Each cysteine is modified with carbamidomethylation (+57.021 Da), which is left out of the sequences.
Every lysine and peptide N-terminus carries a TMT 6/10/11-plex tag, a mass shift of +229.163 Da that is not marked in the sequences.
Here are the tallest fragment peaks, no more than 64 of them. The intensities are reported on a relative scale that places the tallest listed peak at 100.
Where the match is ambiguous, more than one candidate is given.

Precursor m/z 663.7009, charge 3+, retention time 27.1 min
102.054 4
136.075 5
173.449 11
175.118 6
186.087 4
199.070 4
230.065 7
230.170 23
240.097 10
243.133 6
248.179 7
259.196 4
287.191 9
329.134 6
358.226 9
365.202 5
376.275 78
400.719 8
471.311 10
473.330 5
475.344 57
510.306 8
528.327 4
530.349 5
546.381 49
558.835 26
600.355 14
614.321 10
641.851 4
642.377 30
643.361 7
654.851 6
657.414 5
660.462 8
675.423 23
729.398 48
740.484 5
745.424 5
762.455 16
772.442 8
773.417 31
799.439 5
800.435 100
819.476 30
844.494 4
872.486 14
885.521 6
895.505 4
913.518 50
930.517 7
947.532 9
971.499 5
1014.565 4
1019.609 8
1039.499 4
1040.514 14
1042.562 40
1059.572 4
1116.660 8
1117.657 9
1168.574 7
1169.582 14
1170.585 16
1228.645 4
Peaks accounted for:
- imm E, 102.054
- internal QG, 186.087
- tag ion, 230.170
- internal IE, 243.133
- b1, 358.226
- y1, 376.275
- b2, 471.311
- y2, 475.344
- y3, 546.381
- b3, 600.355
- y4-H2O, 657.414
- y4, 675.423
- b4, 729.398
- y5-NH3, 745.424
- y5, 762.455
- a5, 772.442
- b5, 800.435
- y6, 819.476
- a6, 885.521
- b6-H2O, 895.505
- b6, 913.518
- y7-NH3, 930.517
- y7, 947.532
- a7, 1014.565
- b7, 1042.562
Proposed sequence: QIEEALEQGSEAVK (high)
PTMs: only the fixed ones
Theoretical neutral mass: 1988.0832 Da
Precursor error: -1.2 ppm
Bonds covered: 13 of 13
Measured neutral mass: 1988.081 Da

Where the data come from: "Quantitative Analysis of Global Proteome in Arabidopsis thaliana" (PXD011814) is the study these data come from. The sample derives from Arabidopsis thaliana. Recorded for this sample: material: seedling. The peptides result from digestion with trypsin. Instrument = Q Exactive; fragmentation = HCD.